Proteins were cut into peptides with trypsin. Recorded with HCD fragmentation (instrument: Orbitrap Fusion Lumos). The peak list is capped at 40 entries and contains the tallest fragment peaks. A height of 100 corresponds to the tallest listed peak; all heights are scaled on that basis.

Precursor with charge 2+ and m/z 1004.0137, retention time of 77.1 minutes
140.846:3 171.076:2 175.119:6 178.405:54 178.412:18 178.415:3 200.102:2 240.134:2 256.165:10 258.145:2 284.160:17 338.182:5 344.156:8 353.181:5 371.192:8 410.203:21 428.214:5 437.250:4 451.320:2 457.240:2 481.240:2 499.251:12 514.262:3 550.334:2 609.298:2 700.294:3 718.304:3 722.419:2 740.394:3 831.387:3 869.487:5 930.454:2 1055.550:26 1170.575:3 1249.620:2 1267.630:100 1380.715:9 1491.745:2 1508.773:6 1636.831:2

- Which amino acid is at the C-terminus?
  The residue is arginine (R).

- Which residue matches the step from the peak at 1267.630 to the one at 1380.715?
  Here the gap is 113.085, a match for leucine or isoleucine (L/I) with its residue mass of 113.084.

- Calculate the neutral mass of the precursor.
  2006.013 Da; that is (m/z − 1.00728) times 2.

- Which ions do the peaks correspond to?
  1267.63 -> y11+ | 1055.55 -> y9+ | 410.20 -> b5-H2O+ | 284.16 -> b3+ | 499.25 -> b6+ | 256.17 -> a3+ | 1380.72 -> y12+ | 371.19 -> b4+ | 344.16 -> int(SGAQ) | 175.12 -> y1+ | 1508.77 -> y13+ | 338.18 -> y2+ | 869.49 -> y7+ | 353.18 -> b4-H2O+ | 428.21 -> b5+ | 437.25 -> y3+ | 1170.58 -> y10+ | 740.39 -> b8+ | 1491.75 -> y13-NH3+ | 200.10 -> int(AQ) | 171.08 -> b2+ | 481.24 -> b6-H2O+ | 722.42 -> y6+ | 550.33 -> y4+ | 1249.62 -> y11-H2O+ | 609.30 -> b7-H2O+ | 240.13 -> int(GLS-H2O) | 258.15 -> int(GLS) | 1636.83 -> y15+

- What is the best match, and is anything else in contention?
  1. [Acetyl]-AGLSGAQIPDGEFTALVYR (0.99)

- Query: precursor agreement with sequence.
  Theory gives m/z 1004.0127; the error is then +1.0 ppm.

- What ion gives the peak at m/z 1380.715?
  m/z: 1380.715 | Ion: y12+ | Description: the last 12 residues (IPDGEFTALVYR), charge 1+